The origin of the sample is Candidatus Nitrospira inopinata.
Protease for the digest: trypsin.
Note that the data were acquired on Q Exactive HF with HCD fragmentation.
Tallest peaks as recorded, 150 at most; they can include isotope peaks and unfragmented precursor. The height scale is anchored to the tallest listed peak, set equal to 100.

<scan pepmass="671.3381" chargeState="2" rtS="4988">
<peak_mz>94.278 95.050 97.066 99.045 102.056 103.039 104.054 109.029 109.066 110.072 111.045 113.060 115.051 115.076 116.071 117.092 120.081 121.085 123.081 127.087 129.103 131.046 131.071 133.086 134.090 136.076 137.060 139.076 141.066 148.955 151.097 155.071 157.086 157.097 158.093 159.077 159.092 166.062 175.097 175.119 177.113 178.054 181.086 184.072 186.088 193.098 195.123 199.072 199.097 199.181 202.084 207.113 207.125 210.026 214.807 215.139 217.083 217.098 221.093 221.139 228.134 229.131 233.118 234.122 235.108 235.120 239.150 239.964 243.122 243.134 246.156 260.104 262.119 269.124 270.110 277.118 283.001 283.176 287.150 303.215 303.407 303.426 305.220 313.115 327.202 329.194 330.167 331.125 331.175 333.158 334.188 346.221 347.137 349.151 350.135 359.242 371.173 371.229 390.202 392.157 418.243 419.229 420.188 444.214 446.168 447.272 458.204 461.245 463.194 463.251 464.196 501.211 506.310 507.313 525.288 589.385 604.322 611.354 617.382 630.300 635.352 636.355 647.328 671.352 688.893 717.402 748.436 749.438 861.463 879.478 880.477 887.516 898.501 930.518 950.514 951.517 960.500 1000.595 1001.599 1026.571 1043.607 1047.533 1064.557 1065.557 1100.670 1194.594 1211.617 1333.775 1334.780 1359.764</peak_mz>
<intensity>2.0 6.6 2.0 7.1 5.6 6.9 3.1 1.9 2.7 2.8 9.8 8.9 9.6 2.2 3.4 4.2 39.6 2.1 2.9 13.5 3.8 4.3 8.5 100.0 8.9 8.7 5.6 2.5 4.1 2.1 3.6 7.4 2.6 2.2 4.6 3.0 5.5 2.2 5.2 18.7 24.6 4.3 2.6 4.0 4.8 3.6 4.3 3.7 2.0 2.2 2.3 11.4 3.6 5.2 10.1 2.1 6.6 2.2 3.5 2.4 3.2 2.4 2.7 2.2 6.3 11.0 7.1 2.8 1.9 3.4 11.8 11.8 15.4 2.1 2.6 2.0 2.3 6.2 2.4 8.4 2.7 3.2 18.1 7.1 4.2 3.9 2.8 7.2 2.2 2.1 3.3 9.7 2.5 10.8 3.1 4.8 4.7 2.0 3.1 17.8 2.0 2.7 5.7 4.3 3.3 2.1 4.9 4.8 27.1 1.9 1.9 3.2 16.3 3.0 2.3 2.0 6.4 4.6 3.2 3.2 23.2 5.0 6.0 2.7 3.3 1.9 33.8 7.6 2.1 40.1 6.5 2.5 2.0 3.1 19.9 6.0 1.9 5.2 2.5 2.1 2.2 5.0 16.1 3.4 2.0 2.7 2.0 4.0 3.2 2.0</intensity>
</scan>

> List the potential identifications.
1. [Carbamyl]-SFNAMLEFLAR [90%]

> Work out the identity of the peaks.
175.119 [y1+]; 246.156 [y2+]; 359.242 [y3+]; 506.310 [y4+]; 635.352 [y5+]; 748.436 [y6+]; 879.478 [y7+]; 950.514 [y8+]; 1064.557 [y9+]; 1211.617 [y10+]; 131.046 [b1+]; 392.157 [b3+]; 463.194 [b4+]; 158.093 [y1-NH3+]; 229.131 [y2-NH3+]; 861.463 [y7-H2O+]; 1047.533 [y9-NH3+]; 1194.594 [y10-NH3+]; 260.104 [b2-H2O+]; 446.168 [b4-NH3+]; 333.158 [int. FNA]; 390.202 [int. LEF]; 464.196 [int. FNAM]; 102.056 [Imm-E]; 104.054 [Imm-M]; 120.081 [Imm-F]; 121.085 [Imm-F isotope]; 507.313 [y4+ isotope]; 636.355 [y5+ isotope]; 749.438 [y6+ isotope]; 880.477 [y7+ isotope]; 951.517 [y8+ isotope]; 1065.557 [y9+ isotope]

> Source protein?
Lipoprotein (NITINOP_2737, A0A0S4KWE4), residues 292 to 302.

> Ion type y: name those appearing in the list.
y1, y2, y3, y4, y5, y6, y7, y8, y9 and y10.